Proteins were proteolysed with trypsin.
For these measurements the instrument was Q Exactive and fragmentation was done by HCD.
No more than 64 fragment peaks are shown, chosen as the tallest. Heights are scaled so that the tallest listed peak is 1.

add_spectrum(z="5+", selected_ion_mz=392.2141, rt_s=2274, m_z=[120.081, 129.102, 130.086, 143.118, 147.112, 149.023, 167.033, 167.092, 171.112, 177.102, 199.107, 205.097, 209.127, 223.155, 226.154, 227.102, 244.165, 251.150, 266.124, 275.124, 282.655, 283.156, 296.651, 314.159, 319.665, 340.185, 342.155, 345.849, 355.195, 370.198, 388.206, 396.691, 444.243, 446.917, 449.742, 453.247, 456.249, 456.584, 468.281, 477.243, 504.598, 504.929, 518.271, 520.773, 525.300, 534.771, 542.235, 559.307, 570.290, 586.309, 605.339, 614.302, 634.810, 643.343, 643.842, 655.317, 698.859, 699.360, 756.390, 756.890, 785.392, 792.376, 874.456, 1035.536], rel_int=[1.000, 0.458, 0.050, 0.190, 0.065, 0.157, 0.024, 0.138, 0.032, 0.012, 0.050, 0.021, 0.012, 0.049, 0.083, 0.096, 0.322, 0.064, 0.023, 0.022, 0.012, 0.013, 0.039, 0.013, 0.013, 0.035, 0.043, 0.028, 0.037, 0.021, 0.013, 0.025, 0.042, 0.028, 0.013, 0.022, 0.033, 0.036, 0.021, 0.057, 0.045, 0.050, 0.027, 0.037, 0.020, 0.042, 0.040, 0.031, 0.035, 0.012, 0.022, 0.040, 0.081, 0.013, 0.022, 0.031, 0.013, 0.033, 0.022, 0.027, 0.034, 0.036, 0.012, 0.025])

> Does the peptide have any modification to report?
Yes - carbamidomethylation on H12.

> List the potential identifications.
FGIKPEIHHIFH(cam)AEPK 0.90

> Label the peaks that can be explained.
120.081 -> F immonium, 129.102 -> y1-H2O, 130.086 -> y1-NH3, 143.118 -> internal-GI-CO, 147.112 -> y1, 171.112 -> internal-GI, 177.102 -> a2, 199.107 -> internal-PE-CO, 205.097 -> b2, 223.155 -> internal-IH-CO, 226.154 -> y2-H2O, 227.102 -> internal-PE, 244.165 -> y2, 251.150 -> internal-IH, 266.124 -> internal-H(cam)A, 275.124 -> internal-HH, 314.159 -> internal-FH(cam)-CO, 319.665 -> y5 2+, 340.185 -> internal-PEI, 342.155 -> internal-FH(cam), 345.849 -> y8 3+, 355.195 -> y3-H2O, 388.206 -> internal-IHH, 444.243 -> y4, 449.742 -> y7 2+, 453.247 -> b8-NH3 2+, 468.281 -> internal-IKPE, 477.243 -> internal-PEIH, 504.598 -> y12 3+, 504.929 -> y12 3+ 13C, 518.271 -> y8 2+, 542.235 -> internal-FH(cam)AE, 614.302 -> internal-PEIHH, 643.343 -> y10 2+, 698.859 -> y11-H2O 2+, 756.390 -> y12 2+, 756.890 -> y12 2+ 13C, 785.392 -> y6, 1035.536 -> y8

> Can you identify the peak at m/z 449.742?
m/z 449.742 is identified as y7 2+, representing the last 7 residues (IFHAEPK), charge 2+.

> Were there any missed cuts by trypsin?
Missed sites: 0.